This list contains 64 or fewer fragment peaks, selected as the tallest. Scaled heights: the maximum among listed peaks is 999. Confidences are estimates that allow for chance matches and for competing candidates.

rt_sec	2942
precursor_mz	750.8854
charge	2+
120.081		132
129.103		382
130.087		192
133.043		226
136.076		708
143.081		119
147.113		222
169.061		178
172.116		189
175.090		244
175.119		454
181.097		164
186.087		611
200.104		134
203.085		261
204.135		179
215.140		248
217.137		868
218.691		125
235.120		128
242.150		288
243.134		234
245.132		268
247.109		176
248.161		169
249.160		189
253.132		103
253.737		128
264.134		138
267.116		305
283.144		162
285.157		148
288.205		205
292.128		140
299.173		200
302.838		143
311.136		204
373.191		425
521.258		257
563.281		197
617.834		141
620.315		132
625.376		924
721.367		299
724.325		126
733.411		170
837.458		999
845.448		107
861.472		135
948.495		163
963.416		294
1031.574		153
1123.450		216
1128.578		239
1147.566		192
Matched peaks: 175.119 [y1 +R], 288.205 [y2 +L], 625.376 [y5 +HTV], 837.458 [y7 +PD], 1128.578 [y9 +YQ], 245.132 [b2 +ML], 373.191 [b3 +Q], 948.495 [y8-NH3], 620.315 [y10-NH3^2+], 217.137 [a2], 136.076 [Imm-Y]
First choice: MLQYQPDHTVLR - high
Modified residues: none
Molecular formula: C66H105N19O19S
Calculated monoisotopic mass: 1499.7555 Da
Precursor mass error: +0.5 ppm
Cleavages seen: 6 of 11
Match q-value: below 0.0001

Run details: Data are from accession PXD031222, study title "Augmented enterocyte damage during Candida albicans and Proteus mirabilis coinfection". The study covers Candida albicans and Proteus mirabilis HI4320. The sample: strain: HI4320; medium: KBM cell culture medium; treatment: none (unconditioned medium); time: 5 h. Enzyme used for proteolysis: trypsin. Spectra from Q Exactive HF.